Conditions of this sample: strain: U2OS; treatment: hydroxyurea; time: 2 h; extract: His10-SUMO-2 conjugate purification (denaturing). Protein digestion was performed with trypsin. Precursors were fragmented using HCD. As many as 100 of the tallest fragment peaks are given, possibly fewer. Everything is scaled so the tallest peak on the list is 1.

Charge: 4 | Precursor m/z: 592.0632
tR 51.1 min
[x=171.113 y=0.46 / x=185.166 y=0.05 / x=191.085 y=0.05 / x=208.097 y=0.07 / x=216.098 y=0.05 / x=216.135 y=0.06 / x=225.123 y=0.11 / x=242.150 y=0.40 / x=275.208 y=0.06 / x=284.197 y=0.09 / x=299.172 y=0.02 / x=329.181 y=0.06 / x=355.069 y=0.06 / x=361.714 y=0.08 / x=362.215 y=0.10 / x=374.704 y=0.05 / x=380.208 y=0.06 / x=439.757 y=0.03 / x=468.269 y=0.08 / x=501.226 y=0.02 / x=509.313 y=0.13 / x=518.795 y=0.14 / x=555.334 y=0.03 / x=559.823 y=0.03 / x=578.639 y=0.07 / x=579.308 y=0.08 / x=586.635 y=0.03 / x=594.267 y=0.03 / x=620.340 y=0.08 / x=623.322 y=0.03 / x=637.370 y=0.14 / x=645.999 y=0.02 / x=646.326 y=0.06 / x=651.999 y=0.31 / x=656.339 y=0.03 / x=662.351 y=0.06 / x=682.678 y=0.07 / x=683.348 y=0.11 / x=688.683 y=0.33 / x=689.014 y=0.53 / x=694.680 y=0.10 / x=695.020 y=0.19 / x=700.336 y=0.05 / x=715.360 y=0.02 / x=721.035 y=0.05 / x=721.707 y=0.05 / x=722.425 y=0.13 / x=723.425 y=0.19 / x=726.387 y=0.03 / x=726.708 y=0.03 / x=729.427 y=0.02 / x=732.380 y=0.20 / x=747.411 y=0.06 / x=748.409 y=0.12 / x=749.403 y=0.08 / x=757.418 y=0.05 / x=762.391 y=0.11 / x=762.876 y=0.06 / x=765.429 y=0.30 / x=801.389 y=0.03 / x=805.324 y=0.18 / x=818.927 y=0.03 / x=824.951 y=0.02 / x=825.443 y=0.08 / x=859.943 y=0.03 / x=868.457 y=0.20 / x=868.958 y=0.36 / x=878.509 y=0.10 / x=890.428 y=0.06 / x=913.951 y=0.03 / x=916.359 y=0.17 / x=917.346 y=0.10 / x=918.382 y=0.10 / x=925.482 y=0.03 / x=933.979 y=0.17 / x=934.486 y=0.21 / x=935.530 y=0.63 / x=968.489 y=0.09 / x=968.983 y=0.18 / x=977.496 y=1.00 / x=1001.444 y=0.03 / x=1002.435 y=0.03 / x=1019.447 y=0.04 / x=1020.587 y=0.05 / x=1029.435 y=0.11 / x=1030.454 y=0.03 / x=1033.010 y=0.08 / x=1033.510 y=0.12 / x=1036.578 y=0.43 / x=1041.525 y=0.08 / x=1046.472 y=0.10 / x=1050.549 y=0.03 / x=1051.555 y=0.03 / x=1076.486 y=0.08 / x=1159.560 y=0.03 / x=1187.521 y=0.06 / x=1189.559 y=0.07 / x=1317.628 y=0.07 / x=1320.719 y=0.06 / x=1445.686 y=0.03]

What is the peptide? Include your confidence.
  AVLQSMSGRDGNITGIQQFSKK, probability 99%

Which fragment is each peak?
b2: 171.113
internal-QS: 216.098
internal-SK: 216.135
internal-LQ: 242.150
y2: 275.208
b3: 284.197
internal-GIQ: 299.172
internal-LQS: 329.181
y6-NH3²⁺: 374.704
y7²⁺: 439.757
y8²⁺: 468.269
y4: 509.313
y9²⁺: 518.795
y16³⁺: 579.308
y5-NH3: 620.340
y5: 637.370
y18³⁺: 651.999
y19³⁺: 694.680
y19³⁺+i: 695.020
b7-NH3: 700.336
y20³⁺: 732.380
y6-H2O: 747.411
y6: 765.429
y15²⁺: 824.951
y16-NH3²⁺: 859.943
y16²⁺: 868.457
y16²⁺+i: 868.958
y7: 878.509
y17²⁺: 933.979
y17²⁺+i: 934.486
y8: 935.530
y18-H2O²⁺: 968.489
y18-NH3²⁺: 968.983
y18²⁺: 977.496
y19-NH3²⁺: 1033.010
y19-NH3²⁺+i: 1033.510
y9: 1036.578
y19²⁺: 1041.525
y12: 1320.719

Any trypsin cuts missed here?
No cut occurred after R9 and K21, so the count is 2.

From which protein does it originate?
Chromodomain-helicase-DNA-binding protein 8 (CHD8, Q9HCK8), residues 1280 to 1301.

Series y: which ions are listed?
y2, y4, y5, y6, y7, y8, y9, y12, y15, y16, y17, y18, y19 and y20.